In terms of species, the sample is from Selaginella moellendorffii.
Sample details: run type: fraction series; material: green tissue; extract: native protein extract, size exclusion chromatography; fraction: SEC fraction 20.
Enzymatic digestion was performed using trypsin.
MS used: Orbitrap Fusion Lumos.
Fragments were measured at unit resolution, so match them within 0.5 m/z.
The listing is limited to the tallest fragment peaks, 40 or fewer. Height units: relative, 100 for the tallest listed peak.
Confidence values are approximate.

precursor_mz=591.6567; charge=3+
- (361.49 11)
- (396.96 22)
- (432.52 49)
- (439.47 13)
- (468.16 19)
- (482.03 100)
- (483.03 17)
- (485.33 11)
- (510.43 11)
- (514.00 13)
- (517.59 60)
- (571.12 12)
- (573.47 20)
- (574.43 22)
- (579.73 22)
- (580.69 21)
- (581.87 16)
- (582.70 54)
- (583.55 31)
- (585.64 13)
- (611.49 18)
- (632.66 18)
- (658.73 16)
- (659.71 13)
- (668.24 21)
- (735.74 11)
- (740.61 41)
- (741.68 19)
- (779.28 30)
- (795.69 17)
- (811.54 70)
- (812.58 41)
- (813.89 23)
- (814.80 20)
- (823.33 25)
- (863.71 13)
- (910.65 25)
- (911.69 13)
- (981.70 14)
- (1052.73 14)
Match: KISAHIAAAVAETAYEK
Estimated confidence: almost certain, 99%
Modified residues: none | Monoisotopic mass: 1771.9468 Da | Mass error: +0.8 ppm | Bond coverage: 9 of 16 | Order taken from the database: I2-A7, Y15-K17
Fragment assignments: y3 (439.47); y4 (510.43); y5 (611.49); y6 (740.61); y7 (811.54); y8 (910.65); y9 (981.70); y10 (1052.73); y16^2 (823.33); b7^2 (361.49); b8^2 (396.96); b9 (863.71); b9^2 (432.52); b10^2 (482.03); b11^2 (517.59); b14^2 (668.24); b13^2 or b6-H2O (632.66); y6 13C (741.68); y7 13C (812.58); y8 13C (911.69)